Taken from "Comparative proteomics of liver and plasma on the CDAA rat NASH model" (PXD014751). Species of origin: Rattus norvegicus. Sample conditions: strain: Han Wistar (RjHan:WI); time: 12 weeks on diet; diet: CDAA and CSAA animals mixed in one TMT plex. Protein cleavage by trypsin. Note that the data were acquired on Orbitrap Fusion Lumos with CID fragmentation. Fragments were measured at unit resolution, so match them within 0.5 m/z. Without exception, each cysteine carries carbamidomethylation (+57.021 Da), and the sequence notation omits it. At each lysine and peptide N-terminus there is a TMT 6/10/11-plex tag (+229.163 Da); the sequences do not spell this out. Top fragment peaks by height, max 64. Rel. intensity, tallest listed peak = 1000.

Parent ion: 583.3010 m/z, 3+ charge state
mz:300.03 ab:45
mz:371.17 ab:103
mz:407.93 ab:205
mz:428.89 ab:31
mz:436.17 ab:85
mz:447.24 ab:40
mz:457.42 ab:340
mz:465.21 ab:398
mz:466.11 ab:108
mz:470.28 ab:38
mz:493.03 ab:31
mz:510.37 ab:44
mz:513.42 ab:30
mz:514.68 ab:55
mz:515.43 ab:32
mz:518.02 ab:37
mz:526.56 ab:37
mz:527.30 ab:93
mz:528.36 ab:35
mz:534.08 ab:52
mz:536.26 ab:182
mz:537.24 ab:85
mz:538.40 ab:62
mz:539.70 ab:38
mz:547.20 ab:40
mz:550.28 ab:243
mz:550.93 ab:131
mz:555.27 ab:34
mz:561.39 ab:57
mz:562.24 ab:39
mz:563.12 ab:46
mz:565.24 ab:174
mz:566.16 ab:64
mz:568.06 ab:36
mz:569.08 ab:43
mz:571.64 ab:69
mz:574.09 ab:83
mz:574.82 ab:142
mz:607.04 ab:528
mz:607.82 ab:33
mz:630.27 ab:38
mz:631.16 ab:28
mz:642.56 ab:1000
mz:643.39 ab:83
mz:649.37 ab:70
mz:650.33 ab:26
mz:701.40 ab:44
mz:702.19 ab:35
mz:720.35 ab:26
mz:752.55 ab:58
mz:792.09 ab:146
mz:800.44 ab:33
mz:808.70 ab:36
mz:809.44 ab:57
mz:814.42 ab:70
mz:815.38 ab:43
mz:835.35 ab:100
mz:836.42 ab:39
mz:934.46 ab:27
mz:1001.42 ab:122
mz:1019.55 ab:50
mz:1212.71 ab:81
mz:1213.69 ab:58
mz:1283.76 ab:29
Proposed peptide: DDAVALVDAIAPSDF
Certainty: 90%
Other candidates: none
Modified residues: only the fixed ones
Calculated monoisotopic mass: 1746.8879 Da
Protein: Peroxisomal acyl-coenzyme A oxidase 3 (Acox3, Q63448)
Residues: 635-649
Species: Rattus norvegicus
Neutral mass: 1746.881 Da
Stretches of unproven order: D1-V4, P12-D14
Assignments: b11++ 642.56, b10++ 607.04, y4 465.21, b7++ 457.42, b9++ 550.28, b6++ 407.93, y5 536.26, b14++ 792.09, y4 M+1 466.11, y8 835.35, y5 M+1 537.24, b10 1212.71, b6 814.42, y6 649.37, b10 M+1 1213.69, b5 701.40, b6 M+1 815.38, y4-H2O 447.24, y8 M+1 836.42, b4 630.27, b11 1283.76, y9 934.46, y7 720.35, y6 M+1 650.33